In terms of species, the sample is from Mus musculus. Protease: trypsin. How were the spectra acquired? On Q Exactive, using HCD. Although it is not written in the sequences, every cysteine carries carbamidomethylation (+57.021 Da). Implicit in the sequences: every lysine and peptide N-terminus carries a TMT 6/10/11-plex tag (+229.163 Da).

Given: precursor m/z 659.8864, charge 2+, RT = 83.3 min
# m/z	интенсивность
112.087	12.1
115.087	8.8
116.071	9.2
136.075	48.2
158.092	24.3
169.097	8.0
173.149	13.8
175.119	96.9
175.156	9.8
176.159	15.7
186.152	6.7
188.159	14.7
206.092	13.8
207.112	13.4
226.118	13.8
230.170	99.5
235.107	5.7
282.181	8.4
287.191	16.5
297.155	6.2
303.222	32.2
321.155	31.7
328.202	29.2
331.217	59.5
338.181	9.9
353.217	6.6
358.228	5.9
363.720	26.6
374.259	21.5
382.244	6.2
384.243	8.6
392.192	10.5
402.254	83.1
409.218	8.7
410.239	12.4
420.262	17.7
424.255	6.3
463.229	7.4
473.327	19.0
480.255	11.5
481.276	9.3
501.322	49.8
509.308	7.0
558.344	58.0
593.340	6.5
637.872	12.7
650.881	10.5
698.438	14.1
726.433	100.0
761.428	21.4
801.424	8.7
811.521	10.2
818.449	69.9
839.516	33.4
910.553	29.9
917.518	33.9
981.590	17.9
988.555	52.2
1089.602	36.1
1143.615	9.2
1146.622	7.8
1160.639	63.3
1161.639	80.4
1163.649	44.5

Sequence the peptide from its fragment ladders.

Since the precursor at m/z 659.8864 has charge 2+, its neutral mass is 1317.758 Da.

y ladder, read from the C-terminal end, beginning with water plus a proton (19.018):
y1 175.119: +156.101 = R
y2 338.181: +163.062 = Y
y3 409.218: +71.037 = A
y4 480.255: +71.037 = A
y5 593.340: +113.085 = L/I
y7 761.428: +168.088 = tentatively A + P, order unknown
y8 818.449: +57.021 = G
y9 917.518: +99.069 = V
y10 988.555: +71.037 = A
Last y ion to MH+: 330.21 = T with the terminal +229.16

b series read N-terminus first; origin at a proton (1.007):
b1 331.217: +330.210 = T with the terminal +229.16
b2 402.254: +71.037 = A
b3 501.322: +99.068 = V
b4 558.344: +57.022 = G
b6 726.433: +168.089 = tentatively A + P, order unknown
b7 839.516: +113.083 = L/I
b8 910.553: +71.037 = A
b9 981.590: +71.037 = A
Remainder from the last b ion to MH+ minus water: 319.16 = tentatively R + Y, order unknown

The steps fix TAVG[168.089]LAAYR, where a mass stands for residues that they leave open. Read L as L or I.

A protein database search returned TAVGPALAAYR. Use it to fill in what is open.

168.089 = PA (calculated 168.090)
Calculated mass 1317.761 Da; observed 1317.758 Da.

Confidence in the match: 0.99
Labelled peaks: y1 at 175.119, y2 at 338.181, y3 at 409.218, y4 at 480.255, y5 at 593.340, y7 at 761.428, y8 at 818.449, y9 at 917.518, y10 at 988.555, b1 at 331.217, b2 at 402.254, b3 at 501.322, b4 at 558.344, b6 at 726.433, b7 at 839.516, b8 at 910.553, b9 at 981.590, y1-NH3 at 158.092, y2-NH3 at 321.155, y3-NH3 at 392.192, y4-NH3 at 463.229, y8-NH3 at 801.424, b2-H2O at 384.243, a1 at 303.222, a2 at 374.259, a3 at 473.327, a6 at 698.438, a7 at 811.521, precursor-H2O++ at 650.881, internal PA at 169.097, internal AY-CO at 207.112, internal GPA at 226.118, internal AY at 235.107, internal PAL at 282.181, internal PALA at 353.217, internal PALAA at 424.255, imm R-NH3 at 112.087, imm Y at 136.075, tag ion at 230.170